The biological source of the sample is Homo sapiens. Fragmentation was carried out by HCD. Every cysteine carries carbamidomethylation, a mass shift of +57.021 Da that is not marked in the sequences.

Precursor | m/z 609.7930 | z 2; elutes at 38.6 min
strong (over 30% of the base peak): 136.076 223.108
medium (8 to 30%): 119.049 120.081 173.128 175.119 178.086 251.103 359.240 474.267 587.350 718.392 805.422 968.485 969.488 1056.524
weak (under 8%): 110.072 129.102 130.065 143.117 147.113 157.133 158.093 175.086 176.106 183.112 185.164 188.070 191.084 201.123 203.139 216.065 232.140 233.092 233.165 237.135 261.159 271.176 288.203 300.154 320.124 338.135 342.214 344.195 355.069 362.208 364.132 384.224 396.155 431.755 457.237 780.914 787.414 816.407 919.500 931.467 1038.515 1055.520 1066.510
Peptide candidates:
  YSYSMLDAIR (confidence 99%)
Mods: none
Share of listed intensity explained: 71%
Organism: Homo sapiens
Order taken from the database: none
Peaks accounted for: 136.076 (immonium Y), 158.093 (y1-NH3), 175.119 (y1), 223.108 (a2), 233.092 (b2-H2O), 251.103 (b2), 271.176 (y2-NH3), 288.203 (y2), 300.154 (internal LDA), 320.124 (internal SYS-H2O), 338.135 (internal SYS), 342.214 (y3-NH3), 359.240 (y3), 396.155 (b3-H2O), 457.237 (y4-NH3), 474.267 (y4), 587.350 (y5), 718.392 (y6), 787.414 (y7-H2O), 805.422 (y7), 968.485 (y8), 969.488 (y8+i), 1055.520 (y9)